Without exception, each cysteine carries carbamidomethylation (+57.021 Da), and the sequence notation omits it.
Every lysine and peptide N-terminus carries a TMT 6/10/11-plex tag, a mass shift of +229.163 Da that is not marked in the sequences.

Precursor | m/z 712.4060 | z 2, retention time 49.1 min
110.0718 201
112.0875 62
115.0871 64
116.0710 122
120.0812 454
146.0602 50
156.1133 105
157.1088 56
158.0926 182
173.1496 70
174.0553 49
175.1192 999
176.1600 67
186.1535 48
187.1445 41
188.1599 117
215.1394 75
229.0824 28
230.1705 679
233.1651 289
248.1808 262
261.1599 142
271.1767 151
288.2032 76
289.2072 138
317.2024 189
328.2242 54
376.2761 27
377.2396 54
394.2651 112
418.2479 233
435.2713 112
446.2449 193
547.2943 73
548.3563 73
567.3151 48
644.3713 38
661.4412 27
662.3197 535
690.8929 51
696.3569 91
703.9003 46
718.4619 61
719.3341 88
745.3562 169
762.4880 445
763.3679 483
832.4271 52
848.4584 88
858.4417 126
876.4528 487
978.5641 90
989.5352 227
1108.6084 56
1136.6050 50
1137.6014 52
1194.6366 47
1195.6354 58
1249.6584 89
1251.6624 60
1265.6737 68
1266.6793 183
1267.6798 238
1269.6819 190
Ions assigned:
y(1)	175.1192
whole tag	230.1705
b(4)	662.3197
b(6)	876.4528
b(5)	763.3679
immonium F	120.0812
y(6)	762.4880
internal IF-CO	233.1651
a(2)	418.2479
b(7)	989.5352
b(2)	446.2449
b(1)	317.2024
y(1)-NH3	158.0926
b(5)-H2O	745.3562
y(2)-NH3	271.1767
internal IF	261.1599
a(1)	289.2072
b(6)-H2O	858.4417
y(3)	435.2713
y(8)	978.5641
a(6)	848.4584
y(2)	288.2032
internal TI	215.1394
y(4)	548.3563
b(3)	547.2943
immonium R-NH3	112.0875
y(1)-H2O	157.1088
a(8)	1108.6084
internal TII	328.2242
b(8) 13C	1137.6014
b(8)	1136.6050
internal TI-CO	187.1445
y(5)	661.4412
Best hit: SETDTIIFIR (prob. 0.99)
PTMs: only the fixed ones
Chemical formula: C61[13C]4H107N14[15N]O20
Calculated monoisotopic mass: 1422.7921 Da
Mass error: +3.7 ppm
Share of listed intensity explained: 72%
From protein: Myosin-binding protein C, slow-type (Mybpc1, A0A571BEN1)
Precursor neutral mass: 1422.797 Da
Order not fixed by the main ion series: none

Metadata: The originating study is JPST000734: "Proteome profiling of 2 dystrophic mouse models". The sample originates from Mus musculus. Sample conditions: strain: C57BL/6 background; material: tibialis anterior muscle; health: mixed: healthy and Duchenne muscular dystrophy models; time: 80 weeks of age; multiplexed genotypes: wild type, mdx, mdx52 (3 mice each); fraction: IEF fraction 33. The proteins were cleaved with trypsin. Fragmentation: HCD; instrument: Q Exactive.